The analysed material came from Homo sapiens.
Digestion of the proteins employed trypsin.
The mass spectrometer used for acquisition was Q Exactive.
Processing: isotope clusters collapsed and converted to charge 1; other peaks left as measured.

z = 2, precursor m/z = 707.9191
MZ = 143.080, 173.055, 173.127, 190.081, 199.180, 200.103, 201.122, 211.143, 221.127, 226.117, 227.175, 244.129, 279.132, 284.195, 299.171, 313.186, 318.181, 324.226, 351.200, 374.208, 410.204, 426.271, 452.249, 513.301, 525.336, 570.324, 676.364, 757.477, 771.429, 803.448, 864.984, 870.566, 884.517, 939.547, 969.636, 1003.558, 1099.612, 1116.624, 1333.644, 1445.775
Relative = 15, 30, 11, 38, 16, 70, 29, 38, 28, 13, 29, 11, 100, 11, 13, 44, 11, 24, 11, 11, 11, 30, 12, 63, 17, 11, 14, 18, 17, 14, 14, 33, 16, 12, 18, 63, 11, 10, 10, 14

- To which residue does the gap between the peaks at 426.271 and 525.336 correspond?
  The distance between the peaks is 99.065, which fits the residue mass of valine (V), 99.068.

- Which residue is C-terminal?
  That is asparagine (N).

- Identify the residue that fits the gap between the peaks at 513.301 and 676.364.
  Between the peaks lies a gap of 163.063, matching tyrosine (Y), for which the residue mass is 163.063.

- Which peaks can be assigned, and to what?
  190.081: y2+ +GN | 513.301: y5+ +PLI | 676.364: y6+ +Y | 200.103: b2+ +AQ | 313.186: b3+ +I | 426.271: b4+ +L | 525.336: b5+ +V | 173.055: y2-NH3+ | 884.517: b8-H2O+ | 284.195: internal LIG | 324.226: internal PLI | 374.208: internal YPL

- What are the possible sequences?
  #1 AQILVLTYPLIGN 0.99

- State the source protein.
  Multifunctional protein CAD (CAD, P27708), residues 47 to 59.

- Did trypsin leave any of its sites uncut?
  Missed cleavages: none.

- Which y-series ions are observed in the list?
  y2, y5 and y6.

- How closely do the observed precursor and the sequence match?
  theoretical_mz=707.9189; error=+0.3 ppm.